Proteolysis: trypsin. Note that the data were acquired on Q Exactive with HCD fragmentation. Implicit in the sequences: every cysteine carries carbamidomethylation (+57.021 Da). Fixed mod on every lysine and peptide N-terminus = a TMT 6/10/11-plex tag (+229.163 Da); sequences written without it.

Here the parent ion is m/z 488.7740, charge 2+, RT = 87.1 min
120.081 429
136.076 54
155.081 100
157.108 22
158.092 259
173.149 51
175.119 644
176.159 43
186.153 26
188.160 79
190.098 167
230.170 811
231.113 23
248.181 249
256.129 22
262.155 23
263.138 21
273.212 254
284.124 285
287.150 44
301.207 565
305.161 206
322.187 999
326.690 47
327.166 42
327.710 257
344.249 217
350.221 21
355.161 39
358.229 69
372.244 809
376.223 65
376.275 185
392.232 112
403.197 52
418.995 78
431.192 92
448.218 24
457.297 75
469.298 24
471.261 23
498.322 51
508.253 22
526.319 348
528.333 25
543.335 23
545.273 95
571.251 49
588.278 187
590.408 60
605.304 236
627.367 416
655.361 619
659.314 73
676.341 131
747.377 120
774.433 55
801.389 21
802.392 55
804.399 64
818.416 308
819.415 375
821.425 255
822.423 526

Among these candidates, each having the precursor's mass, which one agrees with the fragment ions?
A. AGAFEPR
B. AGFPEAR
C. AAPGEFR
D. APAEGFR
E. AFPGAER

Which one? C, AAPGEFR. b and y ions matched: 4 for A, 4 for B, 10 for C, 7 for D and 3 for E.

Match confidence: very high
Annotation:
- F immonium, 120.081
- PG internal, 155.081
- y_1-H2O, 157.108
- y_1-NH3, 158.092
- y_1, 175.119
- tag ion, 230.170
- a_1, 273.212
- PGE internal, 284.124
- b_1, 301.207
- y_2-NH3, 305.161
- y_2, 322.187
- a_2, 344.249
- APGE internal, 355.161
- b_2, 372.244
- PGEF internal, 431.192
- b_3, 469.298
- a_4, 498.322
- y_4, 508.253
- b_4, 526.319
- y_5-NH3, 588.278
- y_5, 605.304
- a_5, 627.367
- b_5, 655.361
- y_6-NH3, 659.314
- y_6, 676.341